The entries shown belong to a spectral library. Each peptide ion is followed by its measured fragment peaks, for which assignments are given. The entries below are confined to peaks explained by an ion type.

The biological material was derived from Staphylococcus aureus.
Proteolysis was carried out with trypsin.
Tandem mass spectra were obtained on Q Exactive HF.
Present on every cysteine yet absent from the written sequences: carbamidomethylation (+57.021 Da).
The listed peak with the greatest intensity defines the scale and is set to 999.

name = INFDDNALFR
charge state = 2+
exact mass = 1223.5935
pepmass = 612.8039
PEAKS
86.10, 999 [Imm-L/I]
87.06, 43 [Imm-N]
88.04, 45 [Imm-D]
112.09, 25 [Imm-R-NH3]
120.08, 285 [Imm-F]
158.09, 48 [y1-NH3+]
175.12, 250 [y1+]
186.09, 72 [internal-NA]
200.14, 66 [a2+]
211.11, 127 [b2-NH3+]
228.13, 215 [b2+]
230.08, 25 [internal-DN]
234.12, 111 [internal-NF-CO]
235.11, 29 [internal-FD-CO]
262.12, 36 [internal-NF]
263.10, 27 [internal-FD]
301.11, 138 [internal-DNA]
305.16, 87 [y2-NH3+]
322.19, 124 [y2+]
345.10, 28 [internal-DDN]
416.14, 60 [internal-DDNA]
418.24, 41 [y3-NH3+]
435.27, 89 [y3+]
506.31, 112 [y4+]
603.32, 32 [y5-NH3+]
620.35, 314 [y5+]
718.35, 20 [y6-NH3+]
735.38, 293 [y6+]
833.38, 30 [y7-NH3+]
850.41, 260 [y7+]
997.47, 248 [y8+]
1094.49, 63 [y9-NH3+]
1111.52, 97 [y9+]
Confidence in the match: almost certain

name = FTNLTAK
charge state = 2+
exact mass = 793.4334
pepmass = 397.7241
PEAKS
74.06, 87 [Imm-T]
84.08, 99 [Imm-K-NH3]
86.10, 414 [Imm-L/I]
87.06, 31 [Imm-N]
120.08, 999 [Imm-F]
129.10, 110 [y1-H2O+]
130.09, 70 [y1-NH3+]
147.11, 115 [y1+]
197.13, 23 [internal-LT-H2O]
200.14, 60 [y2-H2O+]
215.14, 19 [internal-LT]
216.10, 87 [internal-TN]
218.15, 81 [y2+]
221.13, 101 [a2+]
228.13, 53 [internal-NL]
249.12, 16 [b2+]
311.17, 39 [internal-TNL-H2O]
319.20, 91 [y3+]
329.18, 42 [internal-TNL]
432.28, 23 [y4+]
546.32, 26 [y5+]
647.37, 21 [y6+]
Confidence in the match: almost certain

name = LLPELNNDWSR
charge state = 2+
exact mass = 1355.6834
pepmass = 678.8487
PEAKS
102.06, 33 [Imm-E]
112.09, 27 [Imm-R-NH3]
158.09, 42 [y1-NH3+]
159.09, 71 [Imm-W]
175.12, 219 [y1+]
199.11, 830 [internal-PE-CO]
199.18, 560 [a2+]
227.10, 999 [internal-PE]
227.18, 80 [b2+]
228.13, 34 [internal-LN]
229.09, 34 [internal-NN]
230.08, 19 [internal-ND]
245.12, 44 [y2-NH3+]
262.15, 131 [y2+]
340.19, 183 [internal-LPE]
344.12, 45 [internal-NND]
430.22, 35 [y3-H2O+]
431.20, 54 [y3-NH3+]
448.23, 621 [y3+]
454.23, 51 [internal-PELN]
457.20, 32 [internal-LNND]
545.25, 20 [y4-H2O+]
546.23, 20 [y4-NH3+]
556.76, 20 [y9-H2O++]
557.25, 62 [y9-NH3++]
563.26, 125 [y4+]
565.76, 179 [y9++]
660.27, 47 [y5-NH3+]
683.30, 57 [internal-PELNND]
774.32, 124 [y6-NH3+]
791.34, 582 [y6+]
886.42, 21 [y7-H2O+]
887.40, 96 [y7-NH3+]
904.43, 951 [y7+]
1015.46, 104 [y8-H2O+]
1016.45, 105 [y8-NH3+]
1033.47, 539 [y8+]
1112.51, 22 [y9-H2O+]
1113.50, 49 [y9-NH3+]
1130.52, 521 [y9+]
Confidence in the match: almost certain